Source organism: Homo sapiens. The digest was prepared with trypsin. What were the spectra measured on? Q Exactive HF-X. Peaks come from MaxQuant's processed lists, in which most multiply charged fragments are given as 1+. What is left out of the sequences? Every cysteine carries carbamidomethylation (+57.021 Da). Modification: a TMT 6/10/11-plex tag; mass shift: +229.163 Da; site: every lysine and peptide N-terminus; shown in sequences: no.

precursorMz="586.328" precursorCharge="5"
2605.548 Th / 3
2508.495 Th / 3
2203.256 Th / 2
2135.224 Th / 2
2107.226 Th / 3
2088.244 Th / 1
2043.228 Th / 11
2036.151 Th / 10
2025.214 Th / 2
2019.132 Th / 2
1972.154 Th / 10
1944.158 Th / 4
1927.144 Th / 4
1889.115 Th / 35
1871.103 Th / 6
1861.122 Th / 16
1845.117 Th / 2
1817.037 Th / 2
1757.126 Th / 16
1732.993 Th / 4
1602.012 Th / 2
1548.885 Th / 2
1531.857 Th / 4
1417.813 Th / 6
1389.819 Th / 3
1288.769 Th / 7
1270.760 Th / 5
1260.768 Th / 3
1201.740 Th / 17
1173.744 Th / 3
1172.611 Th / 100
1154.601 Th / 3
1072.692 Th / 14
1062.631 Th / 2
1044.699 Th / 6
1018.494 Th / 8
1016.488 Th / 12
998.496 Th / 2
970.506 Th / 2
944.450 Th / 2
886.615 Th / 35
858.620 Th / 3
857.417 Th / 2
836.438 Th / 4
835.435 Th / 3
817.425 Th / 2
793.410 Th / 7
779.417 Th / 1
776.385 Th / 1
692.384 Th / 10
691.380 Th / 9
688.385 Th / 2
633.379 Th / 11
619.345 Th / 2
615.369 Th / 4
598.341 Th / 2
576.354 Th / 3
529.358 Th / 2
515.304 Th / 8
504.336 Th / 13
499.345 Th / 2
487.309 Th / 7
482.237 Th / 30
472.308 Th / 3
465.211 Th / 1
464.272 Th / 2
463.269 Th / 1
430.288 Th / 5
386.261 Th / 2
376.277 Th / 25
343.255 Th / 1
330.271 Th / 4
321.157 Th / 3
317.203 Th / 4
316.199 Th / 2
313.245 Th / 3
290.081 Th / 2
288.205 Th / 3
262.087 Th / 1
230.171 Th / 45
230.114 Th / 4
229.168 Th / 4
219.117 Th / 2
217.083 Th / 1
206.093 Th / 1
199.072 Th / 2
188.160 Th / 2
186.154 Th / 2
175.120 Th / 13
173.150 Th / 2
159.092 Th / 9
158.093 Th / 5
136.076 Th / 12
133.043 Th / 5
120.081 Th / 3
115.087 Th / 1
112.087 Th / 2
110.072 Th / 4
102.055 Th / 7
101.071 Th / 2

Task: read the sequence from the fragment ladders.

The precursor's neutral mass is 2926.604 Da, given m/z 586.328 and charge 5+.

y series, C-terminal end first, starting from the mass of water plus a proton (19.018):
y1 376.277: +357.259 = K(+229.16)
y2 504.336: +128.059 = Q
y3 633.379: +129.043 = E
y4 793.410: +160.031 = C(+57.02)
Final y -> MH+: 2134.20 = an open gap

b fragments, read from the N-terminus, starting with one proton (1.007):
b1 317.203: +316.196 = S with the terminal +229.16
b2 430.288: +113.085 = L/I
b3 529.358: +99.070 = V
b4 886.615: +357.257 = K(+229.16)
b5 1072.692: +186.077 = W
b6 1201.740: +129.048 = E
b7 1288.769: +87.029 = S
b8 1417.813: +129.044 = E
b9 1531.857: +114.044 = N
b10 1889.115: +357.258 = K(+229.16)
b11 2036.151: +147.036 = M(+15.99)
b12 2135.224: +99.073 = V

The matching peptide is SLVKWESENKM[Oxidation]VCEQK; 2926.607 Da is its calculated mass. The steps do not tell L from I, so the letters chosen there are not shown by the ladders.

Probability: 0.99
Peak identities: {"101.071": "Imm-Q", "102.055": "Imm-E", "133.043": "Imm-C(cam)", "159.092": "Imm-W", "230.171": "intact tag", "317.203": "b1+", "376.277": "y1+", "430.288": "b2+", "487.309": "y2-NH3+", "504.336": "y2+", "529.358": "b3+", "615.369": "y3-H2O+", "619.345": "int NKM[Oxidation]", "633.379": "y3+", "688.385": "int SENK", "776.385": "y4-NH3+", "793.410": "y4+", "858.620": "a4+", "886.615": "b4+", "1044.699": "a5+", "1072.692": "b5+", "1173.744": "a6+", "1201.740": "b6+", "1260.768": "a7+", "1270.760": "b7-H2O+", "1288.769": "b7+", "1389.819": "a8+", "1417.813": "b8+", "1531.857": "b9+", "1861.122": "a10+", "1871.103": "b10-H2O+", "1889.115": "b10+", "1972.154": "b11-CH4SO+", "2019.132": "b11-NH3+", "2036.151": "b11+", "2107.226": "a12+", "2135.224": "b12+"}